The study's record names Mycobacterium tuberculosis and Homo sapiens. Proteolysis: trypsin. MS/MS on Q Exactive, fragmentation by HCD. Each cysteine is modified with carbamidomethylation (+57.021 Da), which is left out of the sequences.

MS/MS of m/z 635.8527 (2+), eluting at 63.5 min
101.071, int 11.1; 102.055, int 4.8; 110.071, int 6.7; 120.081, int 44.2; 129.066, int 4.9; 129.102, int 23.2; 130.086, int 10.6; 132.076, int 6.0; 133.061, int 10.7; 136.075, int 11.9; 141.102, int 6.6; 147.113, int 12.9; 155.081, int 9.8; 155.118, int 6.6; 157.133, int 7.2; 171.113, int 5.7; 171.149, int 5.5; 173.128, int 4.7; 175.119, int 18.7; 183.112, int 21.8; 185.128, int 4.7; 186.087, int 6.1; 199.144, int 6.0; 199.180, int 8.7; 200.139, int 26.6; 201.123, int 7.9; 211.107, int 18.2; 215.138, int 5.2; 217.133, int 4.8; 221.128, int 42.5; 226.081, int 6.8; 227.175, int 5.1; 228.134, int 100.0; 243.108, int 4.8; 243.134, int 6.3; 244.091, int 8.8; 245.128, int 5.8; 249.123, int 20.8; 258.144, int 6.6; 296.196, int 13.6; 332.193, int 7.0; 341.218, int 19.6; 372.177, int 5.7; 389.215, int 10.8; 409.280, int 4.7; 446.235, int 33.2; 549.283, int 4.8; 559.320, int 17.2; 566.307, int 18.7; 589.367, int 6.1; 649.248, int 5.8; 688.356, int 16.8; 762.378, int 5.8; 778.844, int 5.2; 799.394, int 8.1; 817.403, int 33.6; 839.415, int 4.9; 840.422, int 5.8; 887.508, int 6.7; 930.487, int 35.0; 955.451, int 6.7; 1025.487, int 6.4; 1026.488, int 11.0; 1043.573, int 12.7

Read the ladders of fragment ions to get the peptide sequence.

For precursor m/z 635.8527 and charge 2+: neutral mass 1269.691 Da.

y ladder as read from the C-terminus, with water plus a proton (19.018) as the base:
y1 147.113: +128.095 = K
y3 332.193: +185.080 = possibly A + N, or G + Q (order not shown)
y4 389.215: +57.022 = G
y5 446.235: +57.020 = G
y6 559.320: +113.085 = L/I
y7 688.356: +129.036 = E
y8 817.403: +129.047 = E
y9 930.487: +113.084 = L/I
y10 1043.573: +113.086 = L/I
Subtracting the last y ion from MH+: 227.13 = possibly A + R, or L/I + N, or Q + V (order not shown)

b fragments, read from the N-terminus, starting with one proton (1.007):
b2 228.134: +227.127 = possibly A + R, or L/I + N, or Q + V (order not shown)
b3 341.218: +113.084 = L/I

Combined: {227.127}LLEELGG{185.080}K. These steps give only the mass of each gap. Each L may be isoleucine.

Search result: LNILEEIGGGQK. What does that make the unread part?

LN weighs 227.127, for the gap of 227.127.
GQ weighs 185.080, for the gap of 185.080.
Whole peptide: calculated 1269.693 Da, measured 1269.691.

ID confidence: 99%
Annotated peaks:
mz,ion
101.071,Imm-Q
102.055,Imm-E
129.102,y1-H2O
130.086,y1-NH3
147.113,y1
171.113,internal IG
186.087,internal GQ
199.180,internal IL-CO
200.139,a2
211.107,b2-NH3
215.138,internal LE-CO
227.175,internal IL
228.134,b2
243.108,internal GGQ
243.134,internal LE
258.144,y2-NH3
332.193,y3
341.218,b3
372.177,internal LEE
389.215,y4
446.235,y5
559.320,y6
688.356,y7
799.394,y8-H2O
817.403,y8
930.487,y9
1043.573,y10